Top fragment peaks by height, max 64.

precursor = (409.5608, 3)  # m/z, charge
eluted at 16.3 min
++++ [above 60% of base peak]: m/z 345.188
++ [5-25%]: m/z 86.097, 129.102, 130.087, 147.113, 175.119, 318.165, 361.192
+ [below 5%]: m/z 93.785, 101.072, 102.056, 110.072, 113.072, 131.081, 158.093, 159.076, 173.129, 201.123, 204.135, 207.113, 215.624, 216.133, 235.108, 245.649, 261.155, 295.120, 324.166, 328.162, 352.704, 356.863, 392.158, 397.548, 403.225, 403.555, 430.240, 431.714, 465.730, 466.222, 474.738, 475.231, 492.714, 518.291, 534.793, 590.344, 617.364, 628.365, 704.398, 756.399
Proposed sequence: SPAGPTVVSIGGGK
ID confidence: highly likely, 90%
Theoretical neutral mass: 1225.6667 Da
Explained intensity: 22%
Bond coverage: 6 of 13
Protein: Dopamine beta-hydroxylase (DBH, P09172)
Protein's organism: Homo sapiens
Neutral mass: 1225.661 Da
Order taken from the database: S1-V7, I10-G11
Matched peaks: {"86.10": "imm. L/I", "129.10": "y1-H2O", "130.09": "y1-NH3", "131.08": "y3^2", "147.11": "y1", "204.14": "y2", "216.13": "y5^2", "261.16": "y3", "403.56": "parent-H2O^3", "518.29": "y6", "617.36": "y7"}

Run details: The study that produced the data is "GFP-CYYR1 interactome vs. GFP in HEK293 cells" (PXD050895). Sample from Homo sapiens. Conditions of this sample: strain: HEK293; material: cell lysate; extract: GFP-Trap affinity pull-down. The proteins had been digested by trypsin. These are HCD spectra acquired on Q Exactive HF-X.